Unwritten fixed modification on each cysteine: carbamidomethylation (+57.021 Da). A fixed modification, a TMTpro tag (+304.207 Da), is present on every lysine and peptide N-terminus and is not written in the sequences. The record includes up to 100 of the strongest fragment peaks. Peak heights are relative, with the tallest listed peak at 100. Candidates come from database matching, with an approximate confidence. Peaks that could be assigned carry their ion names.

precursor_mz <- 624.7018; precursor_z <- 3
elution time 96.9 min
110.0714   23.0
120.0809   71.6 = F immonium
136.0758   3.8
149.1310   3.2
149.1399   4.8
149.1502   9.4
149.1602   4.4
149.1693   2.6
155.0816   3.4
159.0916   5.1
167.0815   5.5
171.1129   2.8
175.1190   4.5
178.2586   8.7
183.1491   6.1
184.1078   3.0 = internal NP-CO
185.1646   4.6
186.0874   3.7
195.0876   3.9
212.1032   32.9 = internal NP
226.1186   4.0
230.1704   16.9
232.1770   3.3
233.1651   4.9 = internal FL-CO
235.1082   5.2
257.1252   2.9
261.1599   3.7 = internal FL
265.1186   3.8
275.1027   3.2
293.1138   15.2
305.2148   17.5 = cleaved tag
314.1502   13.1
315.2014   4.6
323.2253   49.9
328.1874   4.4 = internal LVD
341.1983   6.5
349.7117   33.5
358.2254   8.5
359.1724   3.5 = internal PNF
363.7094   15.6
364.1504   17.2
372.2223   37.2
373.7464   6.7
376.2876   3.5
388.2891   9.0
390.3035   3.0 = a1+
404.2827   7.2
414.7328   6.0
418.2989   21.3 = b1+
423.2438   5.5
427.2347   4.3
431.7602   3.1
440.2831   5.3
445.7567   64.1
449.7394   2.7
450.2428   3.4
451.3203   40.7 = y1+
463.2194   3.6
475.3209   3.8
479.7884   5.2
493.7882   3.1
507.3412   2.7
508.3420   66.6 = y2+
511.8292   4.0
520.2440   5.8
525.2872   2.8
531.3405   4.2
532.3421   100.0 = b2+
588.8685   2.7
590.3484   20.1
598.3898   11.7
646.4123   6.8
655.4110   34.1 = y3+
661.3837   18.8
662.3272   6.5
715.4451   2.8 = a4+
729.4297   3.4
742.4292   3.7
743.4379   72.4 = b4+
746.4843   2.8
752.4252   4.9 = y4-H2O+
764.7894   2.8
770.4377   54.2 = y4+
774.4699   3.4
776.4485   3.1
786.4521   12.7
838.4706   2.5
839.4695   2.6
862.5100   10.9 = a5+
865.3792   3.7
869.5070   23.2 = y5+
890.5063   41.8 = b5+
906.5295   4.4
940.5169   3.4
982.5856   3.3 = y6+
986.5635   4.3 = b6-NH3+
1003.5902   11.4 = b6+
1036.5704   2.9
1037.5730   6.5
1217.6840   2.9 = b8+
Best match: LNPNFLVDFGK
Confidence in the match: secure
PTMs: only the fixed ones; Formula: C76[13C]14H140N16[15N]4O22; Precursor mass error: +1.8 ppm; Matched intensity: 51%; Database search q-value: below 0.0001; Precursor neutral mass: 1871.084 Da; Residues the ladder does not order: P3-N4

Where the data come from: The sample derives from Mus musculus. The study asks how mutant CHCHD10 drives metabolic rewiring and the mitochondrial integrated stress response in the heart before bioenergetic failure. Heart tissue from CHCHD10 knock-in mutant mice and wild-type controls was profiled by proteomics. Conditions of this sample: material: heart. Proteolytic enzyme: trypsin. Instrument used: Orbitrap Fusion Lumos. Fragmentation used: HCD.